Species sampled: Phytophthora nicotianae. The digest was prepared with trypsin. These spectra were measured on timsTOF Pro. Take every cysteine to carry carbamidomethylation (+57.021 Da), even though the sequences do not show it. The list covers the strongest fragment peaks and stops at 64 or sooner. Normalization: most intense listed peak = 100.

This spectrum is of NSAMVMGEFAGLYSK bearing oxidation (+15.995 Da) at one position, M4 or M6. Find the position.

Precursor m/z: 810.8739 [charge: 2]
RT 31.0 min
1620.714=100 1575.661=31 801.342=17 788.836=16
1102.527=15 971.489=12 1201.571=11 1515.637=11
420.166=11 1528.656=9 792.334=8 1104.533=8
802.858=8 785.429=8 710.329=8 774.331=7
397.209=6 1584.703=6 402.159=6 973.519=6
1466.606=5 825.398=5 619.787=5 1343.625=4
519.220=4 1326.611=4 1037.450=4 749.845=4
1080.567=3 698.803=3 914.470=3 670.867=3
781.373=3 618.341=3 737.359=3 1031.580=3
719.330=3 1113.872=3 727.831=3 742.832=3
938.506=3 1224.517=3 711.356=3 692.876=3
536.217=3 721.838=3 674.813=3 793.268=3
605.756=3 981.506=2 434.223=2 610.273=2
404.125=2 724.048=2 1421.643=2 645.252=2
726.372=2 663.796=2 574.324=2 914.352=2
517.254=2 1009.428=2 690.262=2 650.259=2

The modified site is M4, giving NSAM[+15.9949]VMGEFAGLYSK. There is a fit between b5 at 519.220, y10 at 1102.527 and y11 at 1201.571 and M4, and none between b5 at 519.220, y10 at 1102.527 and y11 at 1201.571 and M6.

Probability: 99%
Fragment assignments: 397.209 -> y3 | 785.429 -> y7 | 914.470 -> y8 | 971.489 -> y9 | 1102.527 -> y10 | 1201.571 -> y11 | 674.813 -> y12++ | 710.329 -> y13++ | 519.220 -> b5 | 650.259 -> b6 | 1224.517 -> b12 | 690.262 -> b7-NH3